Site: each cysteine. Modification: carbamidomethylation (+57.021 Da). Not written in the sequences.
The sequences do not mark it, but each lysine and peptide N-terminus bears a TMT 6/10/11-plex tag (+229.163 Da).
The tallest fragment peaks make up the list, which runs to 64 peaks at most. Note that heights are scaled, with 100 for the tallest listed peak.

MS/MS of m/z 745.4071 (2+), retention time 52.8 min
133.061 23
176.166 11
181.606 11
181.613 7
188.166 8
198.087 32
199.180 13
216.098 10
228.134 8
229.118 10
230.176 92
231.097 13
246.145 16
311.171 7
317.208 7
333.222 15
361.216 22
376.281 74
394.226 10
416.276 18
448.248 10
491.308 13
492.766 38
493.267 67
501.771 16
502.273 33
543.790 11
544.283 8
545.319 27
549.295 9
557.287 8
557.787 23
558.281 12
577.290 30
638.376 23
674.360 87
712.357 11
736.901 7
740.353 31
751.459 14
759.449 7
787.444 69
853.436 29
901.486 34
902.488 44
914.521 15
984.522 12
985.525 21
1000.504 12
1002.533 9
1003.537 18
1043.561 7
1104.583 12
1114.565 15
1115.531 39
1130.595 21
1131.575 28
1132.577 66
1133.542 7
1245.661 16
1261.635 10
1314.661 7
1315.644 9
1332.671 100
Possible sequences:
#1 SVEELNTELLN [99%]
Modified residues: only the fixed ones
Theoretical neutral mass: 1488.7874 Da
Share of listed intensity explained: 25%
Cleavages seen: 10 of 10
Taxon: Escherichia coli
Fragment assignments: y1 (133.06); y2 (246.15); b1 (317.21); b2 (416.28); b3 (545.32); b4 (674.36); b5 (787.44); b6 (901.49); b7 (1002.53); b8 (1131.58); y2-H2O (228.13); y2-NH3 (229.12); b7-H2O (984.52); b8-NH3 (1114.57); a5 (759.45); prec-NH3++ (736.90)

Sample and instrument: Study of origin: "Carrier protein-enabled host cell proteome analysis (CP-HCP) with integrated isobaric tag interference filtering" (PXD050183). Taxon: Escherichia coli. Conditions of this sample: strain: DH5-alpha; material: cell lysate digest; medium: LB broth. The proteins were cleaved with trypsin. Instrument = Orbitrap Fusion; fragmentation = HCD.